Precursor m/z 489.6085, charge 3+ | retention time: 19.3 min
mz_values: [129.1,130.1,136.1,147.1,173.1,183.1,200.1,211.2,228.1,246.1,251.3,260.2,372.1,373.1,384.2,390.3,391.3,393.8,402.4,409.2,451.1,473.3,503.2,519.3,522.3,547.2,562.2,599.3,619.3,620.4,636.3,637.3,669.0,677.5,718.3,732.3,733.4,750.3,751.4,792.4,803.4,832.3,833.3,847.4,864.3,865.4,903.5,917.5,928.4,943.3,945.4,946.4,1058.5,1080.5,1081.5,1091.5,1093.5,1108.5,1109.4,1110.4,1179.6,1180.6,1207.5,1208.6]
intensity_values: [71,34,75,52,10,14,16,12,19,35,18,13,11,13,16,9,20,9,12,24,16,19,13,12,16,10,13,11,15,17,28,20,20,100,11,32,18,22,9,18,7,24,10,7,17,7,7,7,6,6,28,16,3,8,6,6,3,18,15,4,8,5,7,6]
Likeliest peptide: INRYQGVNLYVK
How sure: 0.99
Molecular formula: C67H107N19O18
Mass error: -0.3 ppm
Share of listed intensity explained: 61%
Observed mass: 1465.804 Da
Assignments: y1-H2O at 129.1, imm. Y at 136.1, y1 at 147.1, a2 at 200.1, b2 or y2-H2O at 228.1, y2 at 246.1, b3 at 384.2, y3-H2O at 391.3, y3 at 409.2, b8 2+ at 473.3, a4 at 519.3, y4 at 522.3, b4 at 547.2, y5-NH3 at 619.3, y10 2+ at 620.4, y5 at 636.3, y11 2+ at 677.5, b6 at 732.3, b6 M+1 at 733.4, y7 at 792.4, a7 at 803.4, y8-NH3 at 903.5, a8 at 917.5, b8-NH3 at 928.4, b8 at 945.4, b8 M+1 at 946.4, b9 at 1058.5

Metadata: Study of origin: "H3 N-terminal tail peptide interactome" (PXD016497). The biological source of the sample is Xenopus laevis. Experimental condition: material: egg extract; extract: biotinylated H3.3 N-terminal tail peptide pull-down, streptavidin beads. The protease here was trypsin. Spectra were recorded on Orbitrap Fusion using HCD fragmentation. Fragment masses are of low resolution, good to about 0.5 m/z.